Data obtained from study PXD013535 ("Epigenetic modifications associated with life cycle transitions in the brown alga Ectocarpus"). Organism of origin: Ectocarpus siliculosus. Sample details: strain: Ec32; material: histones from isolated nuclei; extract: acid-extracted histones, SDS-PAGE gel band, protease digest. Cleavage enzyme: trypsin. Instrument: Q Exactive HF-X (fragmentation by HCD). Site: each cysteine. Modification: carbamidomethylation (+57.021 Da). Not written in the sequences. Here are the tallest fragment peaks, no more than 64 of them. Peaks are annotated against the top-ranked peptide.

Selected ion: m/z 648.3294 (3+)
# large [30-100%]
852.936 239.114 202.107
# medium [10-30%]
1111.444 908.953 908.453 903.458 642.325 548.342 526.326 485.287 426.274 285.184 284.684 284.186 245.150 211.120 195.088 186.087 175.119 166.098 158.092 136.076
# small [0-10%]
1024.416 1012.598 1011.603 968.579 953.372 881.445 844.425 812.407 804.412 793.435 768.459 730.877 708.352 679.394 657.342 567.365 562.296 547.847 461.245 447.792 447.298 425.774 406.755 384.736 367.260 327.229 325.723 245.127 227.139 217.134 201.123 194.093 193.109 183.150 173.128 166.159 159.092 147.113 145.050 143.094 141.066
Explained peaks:
* 175.119 = y1 +R
* 793.435 = y6
* 657.342 = y10^2
* 730.877 = y11^2 +F
* 804.412 = y12^2 +F
* 852.936 = y13^2 +P
* 903.458 = y14^2 +T
* 239.114 = b2 +HT
* 158.092 = y1-NH3
* 844.425 = y13-NH3^2
* 211.120 = a2
* 642.325 = precursor-H2O^3
* 136.076 = imm(Y)
Hits:
1) HTPFFSNYRPQFFVR - high
PTMs: none
Formula: C94H127N25O21
Error: +1.3 ppm
Cleavages seen: 7 of 14
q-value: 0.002
Protein match: Elongation factor Tu, chloroplastic (Tuf1, D8LDT2)
Taxon: Ectocarpus siliculosus
Measured neutral mass: 1941.966 Da
Order taken from the database: S6-R9, P10-V14